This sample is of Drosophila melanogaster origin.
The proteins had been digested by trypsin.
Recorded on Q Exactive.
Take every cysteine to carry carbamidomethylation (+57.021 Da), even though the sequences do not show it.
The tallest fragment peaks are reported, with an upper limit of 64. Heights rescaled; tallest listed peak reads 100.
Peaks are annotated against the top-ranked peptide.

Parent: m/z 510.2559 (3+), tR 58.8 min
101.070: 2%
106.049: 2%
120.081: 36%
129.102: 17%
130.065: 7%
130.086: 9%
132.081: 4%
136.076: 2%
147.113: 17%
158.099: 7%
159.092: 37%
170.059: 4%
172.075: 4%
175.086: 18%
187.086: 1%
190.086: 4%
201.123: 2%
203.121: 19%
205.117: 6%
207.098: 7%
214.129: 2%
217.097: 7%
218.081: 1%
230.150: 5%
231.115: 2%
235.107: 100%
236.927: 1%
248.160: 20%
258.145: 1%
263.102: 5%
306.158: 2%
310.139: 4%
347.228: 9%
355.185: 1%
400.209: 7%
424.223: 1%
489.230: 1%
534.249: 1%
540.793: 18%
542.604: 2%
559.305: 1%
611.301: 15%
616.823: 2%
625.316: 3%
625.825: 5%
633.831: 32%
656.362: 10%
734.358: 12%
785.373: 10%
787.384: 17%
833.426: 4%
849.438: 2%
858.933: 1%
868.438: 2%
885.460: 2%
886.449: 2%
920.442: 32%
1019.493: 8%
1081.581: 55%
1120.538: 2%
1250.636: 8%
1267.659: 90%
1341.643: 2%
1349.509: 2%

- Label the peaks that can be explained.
  immonium F 120.081; y1-H2O+ 129.102; y1-NH3+ 130.086; y1+ 147.113; immonium W 159.092; VT internal 201.123; GR internal 214.129; y2-H2O+ 230.150; a2+ 235.107; y2+ 248.160; b2+ 263.102; PPD internal 310.139; y3+ 347.228; WGR internal 400.209; b9++ 534.249; y10++ 540.793; y5+ 559.305; y11-NH3++ 625.316; y11++ 633.831; y6+ 656.362; y8-H2O+ 849.438

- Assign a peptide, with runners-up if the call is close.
  DFWGRPNPPDVTK
Certainty: 99%

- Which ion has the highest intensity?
  The identity of the m/z 235.107 peak is a2+: the first 2 residues (DF), charge 1+, minus CO.